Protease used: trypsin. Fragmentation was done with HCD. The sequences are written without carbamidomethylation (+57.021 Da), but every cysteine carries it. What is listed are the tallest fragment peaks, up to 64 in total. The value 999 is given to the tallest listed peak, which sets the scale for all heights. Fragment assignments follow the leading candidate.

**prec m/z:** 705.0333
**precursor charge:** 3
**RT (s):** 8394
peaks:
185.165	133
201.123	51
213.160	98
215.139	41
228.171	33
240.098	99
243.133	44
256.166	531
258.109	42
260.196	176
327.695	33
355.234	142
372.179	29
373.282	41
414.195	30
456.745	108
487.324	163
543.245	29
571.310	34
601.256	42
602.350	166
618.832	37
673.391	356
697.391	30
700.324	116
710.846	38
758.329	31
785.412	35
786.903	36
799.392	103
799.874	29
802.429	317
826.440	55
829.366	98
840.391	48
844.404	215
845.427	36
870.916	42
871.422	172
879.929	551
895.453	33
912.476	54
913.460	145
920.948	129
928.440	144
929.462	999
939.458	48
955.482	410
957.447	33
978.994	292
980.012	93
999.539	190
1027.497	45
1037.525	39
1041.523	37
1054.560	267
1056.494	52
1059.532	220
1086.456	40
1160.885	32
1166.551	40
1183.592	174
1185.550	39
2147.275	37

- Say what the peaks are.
  a2 = 228.171, internal EQ-H2O = 240.098, b2 = 256.166, internal EQ = 258.109, y2 = 260.196, b3 = 355.234, y3 = 373.282, internal ADNI = 414.195, y8-H2O++ = 456.745, y4 = 487.324, y5 = 602.350, y6 = 673.391, b6 = 697.391, y12-NH3++ = 700.324, y7-NH3 = 785.412, y13++ = 786.903, y7 = 802.429, b7 = 826.440, y14++ = 844.404, b15++ = 870.916, y15-NH3++ = 871.422, y15++ = 879.929, y8-H2O = 912.476, y8-NH3 = 913.460, y16-NH3++ = 920.948, y16++ = 929.462, b8 = 955.482, y17++ = 978.994, b9-NH3 = 1037.525, y9-H2O = 1041.523, b9 = 1054.560, y9 = 1059.532, b10 = 1183.592

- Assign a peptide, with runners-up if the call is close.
  - (+43.01)-LVVADREEVEQEADNILK, 0.99

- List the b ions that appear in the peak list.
  b2, b3, b6, b7, b8, b9, b10 and b15.

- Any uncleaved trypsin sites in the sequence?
  1; cleavage was missed after R6.

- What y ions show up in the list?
  y2, y3, y4, y5, y6, y7, y9, y13, y14, y15, y16 and y17.